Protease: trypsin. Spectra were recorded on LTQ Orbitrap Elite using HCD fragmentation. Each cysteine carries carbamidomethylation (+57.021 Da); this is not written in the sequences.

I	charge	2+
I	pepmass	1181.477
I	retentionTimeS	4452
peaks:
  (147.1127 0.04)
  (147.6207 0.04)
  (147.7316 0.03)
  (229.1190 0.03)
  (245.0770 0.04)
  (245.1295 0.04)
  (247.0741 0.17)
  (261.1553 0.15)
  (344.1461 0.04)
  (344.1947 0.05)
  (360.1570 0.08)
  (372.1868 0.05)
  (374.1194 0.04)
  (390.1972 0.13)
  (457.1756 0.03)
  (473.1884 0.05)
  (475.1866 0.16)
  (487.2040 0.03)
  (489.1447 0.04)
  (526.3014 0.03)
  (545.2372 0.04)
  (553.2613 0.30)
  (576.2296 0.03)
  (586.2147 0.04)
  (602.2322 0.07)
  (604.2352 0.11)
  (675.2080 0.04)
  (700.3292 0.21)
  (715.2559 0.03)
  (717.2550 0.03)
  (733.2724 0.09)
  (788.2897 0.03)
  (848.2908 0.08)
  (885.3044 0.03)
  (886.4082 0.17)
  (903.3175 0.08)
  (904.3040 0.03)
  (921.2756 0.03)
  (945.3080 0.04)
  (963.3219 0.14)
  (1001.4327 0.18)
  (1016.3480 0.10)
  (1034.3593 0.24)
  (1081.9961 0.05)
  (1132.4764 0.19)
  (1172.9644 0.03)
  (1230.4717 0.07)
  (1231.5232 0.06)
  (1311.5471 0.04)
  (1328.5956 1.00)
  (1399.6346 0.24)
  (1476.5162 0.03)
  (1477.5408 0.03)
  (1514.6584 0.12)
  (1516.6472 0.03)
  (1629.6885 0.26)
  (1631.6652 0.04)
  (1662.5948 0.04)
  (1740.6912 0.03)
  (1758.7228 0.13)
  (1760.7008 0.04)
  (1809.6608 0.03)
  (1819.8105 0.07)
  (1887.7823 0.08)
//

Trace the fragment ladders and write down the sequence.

Precursor neutral mass is 2360.939 Da (m/z 1181.477, charge state 2+).

y-ion ladder, read starting at the C-terminus, from H2O plus a proton (19.018):
y1 147.1127: +128.0949 = K
y2 261.1553: +114.0426 = N
y3 390.1972: +129.0419 = E
y4 553.2613: +163.0641 = Y
y5 700.3292: +147.0679 = F
y6 886.4082: +186.0790 = W
y7 1001.4327: +115.0245 = D
y8 1132.4764: +131.0437 = M
y10 1328.5956: +196.1192 = a gap that may be P + V (this step gives no order)
y11 1399.6346: +71.0390 = A
y12 1514.6584: +115.0238 = D
y13 1629.6885: +115.0301 = D
y14 1758.7228: +129.0343 = E
y15 1887.7823: +129.0595 = E
From the last y ion up to MH+: 474.16 = a stretch that the mass alone does not identify

b series, N-terminal residue first, counted from a proton (1.007):
b2 247.0741: +246.0668 = a gap that may be D + M (this step gives no order)
b3 360.1570: +113.0829 = L/I
b4 475.1866: +115.0296 = D
b6 733.2724: +258.0858 = maybe E + E
b7 848.2908: +115.0184 = D
b8 963.3219: +115.0311 = D
b9 1034.3593: +71.0374 = A
b11 1230.4717: +196.1124 = a gap that may be P + V (this step gives no order)

From these steps alone: <gap 246.0668>LDEEDDA<gap 196.1124>MDWFYENK. Any L could be I.

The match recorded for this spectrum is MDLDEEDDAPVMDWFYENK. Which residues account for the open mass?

246.0668 Da is MD, whose residues add up to 246.067.
196.1124 Da is PV, whose residues add up to 196.121.
Peptide mass: 2360.945 Da (calculated).

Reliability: firm
Fragment assignments:
- 1328.5956: y10
- 553.2613: y4
- 1629.6885: y13
- 1399.6346: y11
- 1034.3593: b9
- 700.3292: y5
- 1132.4764: y8
- 1001.4327: y7
- 247.0741: b2
- 886.4082: y6
- 475.1866: b4
- 261.1553: y2
- 963.3219: b8
- 390.1972: y3
- 1758.7228: y14
- 1514.6584: y12
- 1016.3480: b9-H2O
- 733.2724: b6
- 1887.7823: y15
- 848.2908: b7
- 360.1570: b3
- 1230.4717: b11
- 473.1884: internal DLDE
- 372.1868: y3-H2O
- 245.0770: internal DE
- 147.1127: y1
- 374.1194: internal DEE
- 344.1461: internal DLD
- 945.3080: b8-H2O
- 586.2147: b5-H2O
- 489.1447: internal DEED
- 229.1190: internal DL
- 715.2559: b6-H2O
- 457.1756: b4-H2O
- 487.2040: internal LDEE
- 1172.9644: parent-NH3++